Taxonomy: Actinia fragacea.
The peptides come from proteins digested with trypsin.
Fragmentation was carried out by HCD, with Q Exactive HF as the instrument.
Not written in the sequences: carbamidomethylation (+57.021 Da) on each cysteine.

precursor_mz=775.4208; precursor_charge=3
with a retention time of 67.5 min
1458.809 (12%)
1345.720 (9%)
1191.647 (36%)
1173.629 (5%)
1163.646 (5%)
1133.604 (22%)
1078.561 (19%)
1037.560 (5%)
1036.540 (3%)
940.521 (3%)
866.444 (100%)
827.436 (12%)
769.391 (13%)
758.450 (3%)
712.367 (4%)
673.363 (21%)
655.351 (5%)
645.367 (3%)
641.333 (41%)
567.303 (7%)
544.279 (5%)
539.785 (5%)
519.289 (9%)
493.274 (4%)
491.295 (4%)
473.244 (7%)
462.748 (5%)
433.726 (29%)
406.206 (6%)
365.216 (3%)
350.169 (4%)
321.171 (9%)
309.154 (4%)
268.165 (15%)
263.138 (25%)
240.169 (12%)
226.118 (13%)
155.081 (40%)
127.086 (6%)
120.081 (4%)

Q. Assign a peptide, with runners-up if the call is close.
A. GPPGPPGLPGPPGLPGLPGAPAGPSGR
Probability: 98%
Lower-ranked matches: nothing close

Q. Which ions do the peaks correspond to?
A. y5 473.244, y6 544.279, y7 641.333, y7(2+) 321.171, y8 712.367, y9 769.391, y10 866.444, y10(2+) 433.726, y12 1036.540, y13 1133.604, y13(2+) 567.303, b2 155.081, b4 309.154, b5 406.206, b8 673.363, b10 827.436, b13 1078.561, b14 1191.647, b16 1345.720, b17 1458.809, b8-H2O 655.351, b14-H2O 1173.629, a2 127.086, a8 645.367, a14 1163.646, internal-PGA 226.118, internal-PGL 268.165, internal-PPGL 365.216, internal-PGLPGA 493.274, internal-PGPPGL 519.289

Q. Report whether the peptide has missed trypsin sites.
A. Count: 0.